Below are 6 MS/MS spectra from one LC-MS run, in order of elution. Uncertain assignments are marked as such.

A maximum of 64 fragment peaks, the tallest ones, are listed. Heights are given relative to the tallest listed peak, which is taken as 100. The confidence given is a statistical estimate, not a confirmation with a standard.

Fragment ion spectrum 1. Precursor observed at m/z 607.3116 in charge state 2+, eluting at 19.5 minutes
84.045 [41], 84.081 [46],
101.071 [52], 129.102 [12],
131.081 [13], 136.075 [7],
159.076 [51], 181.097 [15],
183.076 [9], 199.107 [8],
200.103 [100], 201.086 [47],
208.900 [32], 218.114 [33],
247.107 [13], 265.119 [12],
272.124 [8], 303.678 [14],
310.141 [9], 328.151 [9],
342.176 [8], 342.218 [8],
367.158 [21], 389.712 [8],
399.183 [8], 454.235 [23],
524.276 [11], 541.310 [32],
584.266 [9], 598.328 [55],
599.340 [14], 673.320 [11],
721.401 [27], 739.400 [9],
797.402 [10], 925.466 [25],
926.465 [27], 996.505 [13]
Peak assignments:
mz,ion
218.11,y2
673.32,y6
342.22,b4
541.31,b6
739.40,b8
925.47,b9
996.51,b10
200.10,y2-H2O
201.09,y2-NH3
272.12,y3-NH3
524.28,b6-NH3
721.40,b8-H2O
454.24,b9-H2O++
342.18,AAAQ internal
584.27,PTE(+57.02)AQ internal
84.05,imm(Q-NH3)
84.08,imm(K-NH3)
101.07,imm(Q)
926.47,b9 M+1
Possible peptides:
1. KAAAAQPTE(+57.02)AQA | tentative
Measured neutral mass: 1212.609 Da

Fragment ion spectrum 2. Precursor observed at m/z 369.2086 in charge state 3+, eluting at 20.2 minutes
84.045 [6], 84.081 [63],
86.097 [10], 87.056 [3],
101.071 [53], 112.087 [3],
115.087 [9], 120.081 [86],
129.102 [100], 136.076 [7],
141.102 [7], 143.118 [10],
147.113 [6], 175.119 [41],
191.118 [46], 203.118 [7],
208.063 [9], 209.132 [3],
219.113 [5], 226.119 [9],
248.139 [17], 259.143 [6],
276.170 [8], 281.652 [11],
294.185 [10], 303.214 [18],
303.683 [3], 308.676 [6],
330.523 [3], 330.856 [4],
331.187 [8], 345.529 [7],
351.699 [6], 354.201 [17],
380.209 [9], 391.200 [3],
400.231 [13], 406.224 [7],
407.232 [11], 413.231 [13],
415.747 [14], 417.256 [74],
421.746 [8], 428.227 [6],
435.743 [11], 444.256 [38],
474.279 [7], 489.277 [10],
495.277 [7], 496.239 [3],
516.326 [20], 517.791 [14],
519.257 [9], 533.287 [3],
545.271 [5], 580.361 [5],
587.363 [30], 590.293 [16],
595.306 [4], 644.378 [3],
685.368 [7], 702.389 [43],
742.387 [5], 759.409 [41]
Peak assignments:
mz,ion
175.12,y1
303.21,y2
417.26,y3
209.13,y3++
516.33,y4
587.36,y5
294.19,y5++
759.41,y6
380.21,y6++
444.26,y7++
517.79,y8++
345.53,y8+++
219.11,b2
519.26,b4
590.29,b5
400.23,y3-NH3
742.39,y6-NH3
435.74,y7-NH3++
191.12,a2
276.17,FK internal
84.08,imm(K-NH3)
87.06,imm(N)
112.09,imm(R-NH3)
120.08,imm(F)
Possible peptides:
1. AFKD(+57.02)AVNKR | tentative
2. AFK(+57.02)DAVNKR | speculative
Measured neutral mass: 1104.604 Da

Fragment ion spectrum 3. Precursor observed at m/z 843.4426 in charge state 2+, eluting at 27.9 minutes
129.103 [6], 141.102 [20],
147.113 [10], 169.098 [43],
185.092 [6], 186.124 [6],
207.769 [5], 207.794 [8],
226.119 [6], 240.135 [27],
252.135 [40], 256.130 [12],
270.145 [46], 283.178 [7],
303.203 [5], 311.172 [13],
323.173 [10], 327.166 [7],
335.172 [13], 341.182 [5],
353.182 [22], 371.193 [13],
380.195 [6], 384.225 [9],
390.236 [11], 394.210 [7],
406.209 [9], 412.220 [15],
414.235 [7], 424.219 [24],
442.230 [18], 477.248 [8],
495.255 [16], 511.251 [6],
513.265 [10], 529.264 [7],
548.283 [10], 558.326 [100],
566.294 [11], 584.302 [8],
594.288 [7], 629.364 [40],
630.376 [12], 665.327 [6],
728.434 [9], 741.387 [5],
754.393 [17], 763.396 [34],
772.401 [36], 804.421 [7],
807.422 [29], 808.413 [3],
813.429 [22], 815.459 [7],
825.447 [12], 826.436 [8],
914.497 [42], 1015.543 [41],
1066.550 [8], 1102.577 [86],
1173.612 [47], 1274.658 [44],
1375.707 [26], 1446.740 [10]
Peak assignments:
mz,ion
147.11,y1
303.20,y3
390.24,y4
558.33,y6
629.36,y7
728.43,y8
914.50,y10
1015.54,y11
1102.58,y12
1173.61,y13
1274.66,y14
1375.71,y15
1446.74,y16
772.40,y17++
240.14,b3
311.17,b4
412.22,b5
513.27,b6
584.30,b7
129.10,y1-H2O
825.45,y9-H2O
826.44,y9-NH3
763.40,y17-H2O++
394.21,b5-H2O
495.26,b6-H2O
566.29,b7-H2O
283.18,a4
384.23,a5
141.10,AP-CO internal
169.10,AP internal
252.14,PAT-H2O internal
256.13,PAS internal
270.15,PAT internal
327.17,APAS internal
341.18,APAT internal
371.19,PATT internal
442.23,PATTA internal
529.26,PATTAS internal
Possible peptides:
1. AAPATTASTAS(+27.99)VAPASGVK | good
Theoretical neutral mass: 1684.8632 Da
Measured neutral mass: 1684.871 Da

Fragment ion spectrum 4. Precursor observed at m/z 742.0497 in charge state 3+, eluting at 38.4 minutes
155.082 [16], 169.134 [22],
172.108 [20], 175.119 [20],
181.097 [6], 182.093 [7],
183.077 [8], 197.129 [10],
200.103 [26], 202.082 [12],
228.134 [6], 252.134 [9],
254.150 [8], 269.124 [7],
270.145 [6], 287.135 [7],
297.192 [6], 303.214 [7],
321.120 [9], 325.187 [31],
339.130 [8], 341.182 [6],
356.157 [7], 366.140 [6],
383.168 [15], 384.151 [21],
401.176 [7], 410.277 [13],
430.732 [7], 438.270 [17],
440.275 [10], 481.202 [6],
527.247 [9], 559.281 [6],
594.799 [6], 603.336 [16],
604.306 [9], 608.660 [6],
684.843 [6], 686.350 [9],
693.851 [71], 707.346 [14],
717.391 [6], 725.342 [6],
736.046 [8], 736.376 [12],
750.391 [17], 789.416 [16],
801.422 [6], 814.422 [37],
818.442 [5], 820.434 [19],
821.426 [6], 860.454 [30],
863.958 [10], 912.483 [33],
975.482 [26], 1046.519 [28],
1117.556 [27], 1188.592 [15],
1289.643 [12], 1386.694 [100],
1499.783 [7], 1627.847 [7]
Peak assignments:
mz,ion
175.12,y1
303.21,y2
440.28,y3
603.34,y4
789.42,y5
860.45,y6
430.73,y6++
975.48,y7
1046.52,y8
1117.56,y9
559.28,y9++
1188.59,y10
594.80,y10++
1289.64,y11
1386.69,y12
693.85,y12++
1499.78,y13
750.39,y13++
200.10,b2
684.84,y12-H2O++
182.09,b2-H2O
183.08,b2-NH3
172.11,a2
736.05,p-NH3+++
169.13,PV-CO internal
197.13,PV internal
252.13,PTA-H2O internal
254.15,PVG internal
270.15,PTA internal
341.18,PTAA internal
527.25,PTAAAD internal
736.38,p-NH3+++ M+1
Possible peptides:
1. QAGN(+0.98)PVGVLPTAAADAWYHKR with an M+1 precursor | good
Theoretical neutral mass: 2222.1233 Da
Measured neutral mass: 2223.127 Da (M+1 peak)

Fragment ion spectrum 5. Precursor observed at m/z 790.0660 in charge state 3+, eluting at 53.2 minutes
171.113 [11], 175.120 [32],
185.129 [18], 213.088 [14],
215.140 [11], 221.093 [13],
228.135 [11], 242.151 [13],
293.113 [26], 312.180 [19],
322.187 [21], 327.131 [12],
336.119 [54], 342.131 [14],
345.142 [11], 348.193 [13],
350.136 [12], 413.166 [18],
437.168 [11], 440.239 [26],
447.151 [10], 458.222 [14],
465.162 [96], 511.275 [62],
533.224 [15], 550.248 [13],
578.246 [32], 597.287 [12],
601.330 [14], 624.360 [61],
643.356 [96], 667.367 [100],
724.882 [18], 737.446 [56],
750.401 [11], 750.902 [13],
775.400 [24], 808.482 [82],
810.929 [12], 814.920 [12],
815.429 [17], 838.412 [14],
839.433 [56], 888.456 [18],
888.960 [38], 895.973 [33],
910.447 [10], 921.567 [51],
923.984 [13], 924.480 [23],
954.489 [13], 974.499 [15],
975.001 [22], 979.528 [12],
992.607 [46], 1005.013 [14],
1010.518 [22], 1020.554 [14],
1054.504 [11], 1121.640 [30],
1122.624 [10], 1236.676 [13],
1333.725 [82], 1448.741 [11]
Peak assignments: none made
Possible peptides: none found
Measured neutral mass: 2367.176 Da

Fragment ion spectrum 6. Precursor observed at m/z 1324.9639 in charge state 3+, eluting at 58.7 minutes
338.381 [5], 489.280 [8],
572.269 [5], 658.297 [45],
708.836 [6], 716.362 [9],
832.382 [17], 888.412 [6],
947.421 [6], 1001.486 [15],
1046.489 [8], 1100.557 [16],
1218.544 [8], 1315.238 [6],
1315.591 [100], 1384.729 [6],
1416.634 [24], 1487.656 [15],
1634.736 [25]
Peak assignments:
mz,ion
489.28,y4
832.38,y7
947.42,y8
1046.49,y9
1218.54,y11
1315.59,y12
658.30,y12++
1416.63,y13
1487.66,y14
1634.74,y15
716.36,b6
888.41,b7
1001.49,b8
1100.56,b9
1384.73,b12
Possible peptides:
1. QYDPIVD(+57.02)LVQGVTADNYFGSVFATPGDVDNNDNSLR | speculative
2. (+57.02)-QYDPIVDLVQGVTADNYFGSVFATPGDVDNNDNSLR | speculative
Measured neutral mass: 3971.870 Da

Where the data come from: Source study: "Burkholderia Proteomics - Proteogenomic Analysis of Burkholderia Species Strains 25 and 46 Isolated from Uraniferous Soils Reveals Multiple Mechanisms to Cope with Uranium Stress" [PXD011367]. Sample species: Burkholderia sp. H5.7(2011). Conditions of this sample: strain: SRS-46; genome: SAMN08567954; material: cells; treatment: untreated (no uranium); dose: 0 µM uranium; time: 1 day; medium: 4 M medium with 0.04% yeast extract. Enzymatic digestion was performed using trypsin. The instrument was Q Exactive.